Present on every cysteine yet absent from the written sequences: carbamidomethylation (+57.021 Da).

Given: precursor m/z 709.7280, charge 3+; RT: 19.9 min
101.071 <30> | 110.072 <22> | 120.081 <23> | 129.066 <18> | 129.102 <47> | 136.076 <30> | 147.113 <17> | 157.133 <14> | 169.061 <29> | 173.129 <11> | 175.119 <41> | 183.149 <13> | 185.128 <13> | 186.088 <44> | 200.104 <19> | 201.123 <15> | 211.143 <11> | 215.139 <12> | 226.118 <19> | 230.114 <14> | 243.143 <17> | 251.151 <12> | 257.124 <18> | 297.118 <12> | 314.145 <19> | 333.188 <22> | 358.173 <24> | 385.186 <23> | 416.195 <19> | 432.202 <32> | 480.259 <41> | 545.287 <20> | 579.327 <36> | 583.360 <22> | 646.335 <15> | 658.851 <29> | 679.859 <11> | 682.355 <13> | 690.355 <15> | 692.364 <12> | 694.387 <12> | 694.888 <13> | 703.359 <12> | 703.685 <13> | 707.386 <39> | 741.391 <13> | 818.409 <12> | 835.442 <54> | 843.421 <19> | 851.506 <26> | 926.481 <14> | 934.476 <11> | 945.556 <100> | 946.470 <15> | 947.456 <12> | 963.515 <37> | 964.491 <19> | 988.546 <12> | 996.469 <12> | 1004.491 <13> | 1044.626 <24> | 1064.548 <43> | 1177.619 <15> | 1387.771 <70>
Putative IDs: {"GQQAINKPLLTQQQVFSAR": "confident, 99%"}
Chemical formula: C93H155N29O28; Calculated mass: 2126.1596 Da; Precursor mass error: +1.2 ppm; Explained intensity: 55%; Bonds covered: 13 of 18; Precursor neutral mass: 2126.162 Da; Residues the ladder does not order: G1-Q2, I5-K7, P8-L9, S17-A18
Ion assignments:
| m/z | ion |
|---|---|
| 175.119 | y1+ |
| 333.188 | y3+ |
| 480.259 | y4+ |
| 579.327 | y5+ |
| 707.386 | y6+ |
| 835.442 | y7+ |
| 963.515 | y8+ |
| 1064.548 | y9+ |
| 1177.619 | y10+ |
| 1387.771 | y12+ |
| 694.387 | y12++ |
| 186.088 | b2+ |
| 314.145 | b3+ |
| 385.186 | b4+ |
| 690.355 | y6-NH3+ |
| 818.409 | y7-NH3+ |
| 946.470 | y8-NH3+ |
| 169.061 | b2-NH3+ |
| 297.118 | b3-NH3+ |
| 157.133 | internal-AI-CO |
| 183.149 | internal-PL-CO |
| 185.128 | internal-AI |
| 200.104 | internal-QA |
| 211.143 | internal-PL |
| 215.139 | internal-LT |
| 230.114 | internal-TQ |
| 243.143 | internal-NK |
| 257.124 | internal-QQ |
| 358.173 | internal-TQQ |
| 101.071 | immonium Q |
| 120.081 | immonium F |
| 694.888 | y12++ M+1 |

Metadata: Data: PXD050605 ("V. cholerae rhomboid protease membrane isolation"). Sampled organism(s): Vibrio cholerae O1 biovar El Tor str. N16961. Sample details: strain: N16961; material: membrane fraction; fraction: gel band 10. The peptides come from proteins digested with trypsin. Instrument of acquisition: Orbitrap Fusion Lumos.